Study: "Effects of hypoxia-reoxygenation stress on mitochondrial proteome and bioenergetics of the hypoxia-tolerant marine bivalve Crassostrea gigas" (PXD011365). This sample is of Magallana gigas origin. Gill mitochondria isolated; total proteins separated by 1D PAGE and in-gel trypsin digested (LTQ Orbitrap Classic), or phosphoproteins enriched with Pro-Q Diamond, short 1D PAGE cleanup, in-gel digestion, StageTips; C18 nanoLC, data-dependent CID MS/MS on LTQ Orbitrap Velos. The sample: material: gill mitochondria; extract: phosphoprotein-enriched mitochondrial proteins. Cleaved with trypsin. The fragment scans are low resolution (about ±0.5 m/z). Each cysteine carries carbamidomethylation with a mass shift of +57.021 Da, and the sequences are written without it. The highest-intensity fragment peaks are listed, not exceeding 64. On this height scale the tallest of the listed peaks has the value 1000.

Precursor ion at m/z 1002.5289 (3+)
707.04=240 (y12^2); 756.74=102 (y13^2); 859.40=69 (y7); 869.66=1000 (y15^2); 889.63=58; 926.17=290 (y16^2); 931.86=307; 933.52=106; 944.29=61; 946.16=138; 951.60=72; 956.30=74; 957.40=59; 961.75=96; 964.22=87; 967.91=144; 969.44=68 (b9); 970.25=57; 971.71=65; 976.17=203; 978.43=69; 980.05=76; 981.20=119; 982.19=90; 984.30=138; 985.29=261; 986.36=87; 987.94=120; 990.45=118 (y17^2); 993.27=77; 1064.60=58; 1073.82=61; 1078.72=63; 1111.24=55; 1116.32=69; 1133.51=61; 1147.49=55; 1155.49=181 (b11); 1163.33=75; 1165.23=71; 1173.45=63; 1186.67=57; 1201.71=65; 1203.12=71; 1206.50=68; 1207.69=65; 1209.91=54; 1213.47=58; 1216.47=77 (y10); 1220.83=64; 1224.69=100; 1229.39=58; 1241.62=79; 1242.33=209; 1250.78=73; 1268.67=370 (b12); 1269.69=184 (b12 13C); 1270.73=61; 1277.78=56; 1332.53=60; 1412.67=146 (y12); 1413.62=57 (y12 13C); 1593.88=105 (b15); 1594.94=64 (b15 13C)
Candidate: ALVEIQTTLGELPEVPVEDINNDDILR
Estimated confidence: 90%
Also possible: none
PTMs: none | Calculated monoisotopic mass: 3004.5605 Da | Precursor error: +1.5 ppm | Backbone bonds with an ion: 8 of 26 | Organism: Magallana gigas